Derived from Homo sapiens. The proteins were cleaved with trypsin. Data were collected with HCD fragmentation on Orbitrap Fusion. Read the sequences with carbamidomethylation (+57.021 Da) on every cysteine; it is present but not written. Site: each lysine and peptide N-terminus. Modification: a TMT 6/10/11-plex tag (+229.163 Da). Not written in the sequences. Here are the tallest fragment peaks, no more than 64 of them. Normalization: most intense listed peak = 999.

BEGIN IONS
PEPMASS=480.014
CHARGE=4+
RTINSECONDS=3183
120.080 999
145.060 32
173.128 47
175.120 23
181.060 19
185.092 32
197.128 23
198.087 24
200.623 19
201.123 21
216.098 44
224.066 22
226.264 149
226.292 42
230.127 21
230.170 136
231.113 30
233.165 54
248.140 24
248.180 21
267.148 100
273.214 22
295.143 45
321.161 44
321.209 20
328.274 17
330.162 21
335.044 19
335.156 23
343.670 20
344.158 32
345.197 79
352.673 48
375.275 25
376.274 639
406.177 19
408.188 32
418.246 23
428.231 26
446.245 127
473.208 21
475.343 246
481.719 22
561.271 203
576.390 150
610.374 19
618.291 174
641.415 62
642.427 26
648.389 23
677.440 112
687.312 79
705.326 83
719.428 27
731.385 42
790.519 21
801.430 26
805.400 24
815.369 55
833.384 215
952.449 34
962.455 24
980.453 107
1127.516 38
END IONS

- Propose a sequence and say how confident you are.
  1. DTN[Deamidated]GSQFFITTVK: 99%

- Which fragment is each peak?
  - Imm-F, 120.080
- y1, 376.274
- y2, 475.343
- b6, 833.384
- b3, 561.271
- b4, 618.291
- y3, 576.390
- cleaved tag, 230.170
- b2, 446.245
- y4, 677.440
- b7, 980.453
- int. FF-CO, 267.148
- b5, 705.326
- b1, 345.197
- b5-H2O, 687.312
- b6-H2O, 815.369
- int. TV-CO, 173.128
- int. FF, 295.143
- int. SQ, 216.098
- b8, 1127.516
- int. GS, 145.060
- b2-H2O, 428.231
- int. SQ-H2O, 198.087
- a2, 418.246
- y5, 790.519
- int. TV, 201.123

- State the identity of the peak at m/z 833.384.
  m/z: 833.384 | Ion: b6 | Description: the first 6 residues (DTNGSQ), charge 1+

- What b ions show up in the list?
  b1, b2, b3, b4, b5, b6, b7 and b8.

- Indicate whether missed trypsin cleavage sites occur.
  No site was missed.

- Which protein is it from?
  Peptidyl-prolyl cis-trans isomerase B (PPIB, P23284), residues 146 to 158.